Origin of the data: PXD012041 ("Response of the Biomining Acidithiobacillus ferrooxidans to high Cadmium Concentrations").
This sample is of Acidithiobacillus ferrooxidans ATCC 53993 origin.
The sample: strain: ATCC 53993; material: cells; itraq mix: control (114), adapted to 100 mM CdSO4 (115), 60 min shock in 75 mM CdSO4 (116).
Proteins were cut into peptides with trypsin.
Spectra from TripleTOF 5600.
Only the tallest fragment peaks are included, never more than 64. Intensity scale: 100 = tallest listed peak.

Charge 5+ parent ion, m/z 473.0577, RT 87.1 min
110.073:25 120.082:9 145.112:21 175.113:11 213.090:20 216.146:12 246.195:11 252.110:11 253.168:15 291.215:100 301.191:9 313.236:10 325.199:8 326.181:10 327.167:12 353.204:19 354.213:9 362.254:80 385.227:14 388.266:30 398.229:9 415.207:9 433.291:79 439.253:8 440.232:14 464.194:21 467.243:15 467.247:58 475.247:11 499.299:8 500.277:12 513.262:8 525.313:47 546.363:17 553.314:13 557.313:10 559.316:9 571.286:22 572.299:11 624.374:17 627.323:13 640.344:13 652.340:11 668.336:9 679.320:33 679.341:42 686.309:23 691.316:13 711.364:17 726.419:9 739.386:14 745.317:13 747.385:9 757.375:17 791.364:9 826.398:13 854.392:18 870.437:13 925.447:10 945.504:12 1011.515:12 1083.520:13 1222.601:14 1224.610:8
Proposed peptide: (itraq4)-AHNPDLADADLRDPAVLAAK(itraq4) (confidence 90%)
Mods: an iTRAQ 4-plex tag on the N-terminus and an iTRAQ 4-plex tag on K20
Molecular formula: C97[13C]6H169N29[15N]2O32
Calculated mass: 2360.2692 Da
Precursor mass error: -7.2 ppm
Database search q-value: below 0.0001
Organism: Acidithiobacillus ferrooxidans
Neutral mass: 2360.252 Da
Order taken from the database: P4-D5, L6-A7, D8-V16
Matched peaks:
110.073 25 imm. H
120.082 9 n/a
145.112 21 n/a
175.113 11 n/a
213.090 20 n/a
216.146 12 b1
246.195 11 n/a
252.110 11 n/a
253.168 15 n/a
291.215 100 y1
301.191 9 n/a
313.236 10 n/a
325.199 8 n/a
326.181 10 n/a
327.167 12 n/a
353.204 19 b2
354.213 9 n/a
362.254 80 y2
385.227 14 n/a
388.266 30 n/a
398.229 9 n/a
415.207 9 n/a
433.291 79 y3
439.253 8 a3
440.232 14 n/a
464.194 21 n/a
467.243 15 n/a
467.247 58 b3
475.247 11 n/a
499.299 8 n/a
500.277 12 y13+++
513.262 8 n/a
525.313 47 n/a
546.363 17 y4
553.314 13 n/a
557.313 10 n/a
559.316 9 n/a
571.286 22 n/a
572.299 11 n/a
624.374 17 n/a
627.323 13 n/a
640.344 13 n/a
652.340 11 n/a
668.336 9 n/a
679.320 33 b5
679.341 42 n/a
686.309 23 n/a
691.316 13 n/a
711.364 17 n/a
726.419 9 n/a
739.386 14 n/a
745.317 13 n/a
747.385 9 n/a
757.375 17 n/a
791.364 9 n/a
826.398 13 n/a
854.392 18 n/a
870.437 13 n/a
925.447 10 n/a
945.504 12 n/a
1011.515 12 n/a
1083.520 13 n/a
1222.601 14 n/a
1224.610 8 n/a